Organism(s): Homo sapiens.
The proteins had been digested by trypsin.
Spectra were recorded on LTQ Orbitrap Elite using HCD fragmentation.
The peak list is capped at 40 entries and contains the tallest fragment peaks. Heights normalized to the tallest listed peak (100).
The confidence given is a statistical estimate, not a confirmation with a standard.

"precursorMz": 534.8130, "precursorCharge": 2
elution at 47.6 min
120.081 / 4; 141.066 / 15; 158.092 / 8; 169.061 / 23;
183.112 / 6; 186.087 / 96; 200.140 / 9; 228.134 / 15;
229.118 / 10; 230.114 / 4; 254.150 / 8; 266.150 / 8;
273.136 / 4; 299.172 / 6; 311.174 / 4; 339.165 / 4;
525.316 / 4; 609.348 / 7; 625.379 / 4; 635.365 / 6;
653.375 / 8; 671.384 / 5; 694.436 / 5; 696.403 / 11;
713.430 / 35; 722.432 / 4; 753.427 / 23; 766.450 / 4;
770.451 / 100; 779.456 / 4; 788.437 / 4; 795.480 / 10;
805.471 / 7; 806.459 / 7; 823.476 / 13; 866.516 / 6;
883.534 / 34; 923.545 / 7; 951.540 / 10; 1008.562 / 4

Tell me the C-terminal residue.
Valine, written V.

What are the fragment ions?
y6	713.430
y7	770.451
y8	883.534
b2	186.087
b3	299.172
b6	609.348
b7	722.432
b8	823.476
b9	951.540
y2-H2O	228.134
y2-NH3	229.118
y6-NH3	696.403
y7-NH3	753.427
y8-NH3	866.516
b2-NH3	169.061
b4-NH3	339.165
b8-H2O	805.471
b8-NH3	806.459
a2	158.092
a7	694.436
a8	795.480
a9	923.545
internal TQ	230.114

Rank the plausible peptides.
ANIGPRLTQV
Certainty: 0.99

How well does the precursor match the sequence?
Against the calculated m/z of 534.8116, the error is +2.5 ppm.

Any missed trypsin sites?
Cleavage did not occur after R6; the total is 1.

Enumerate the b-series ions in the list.
b2, b3, b6, b7, b8 and b9.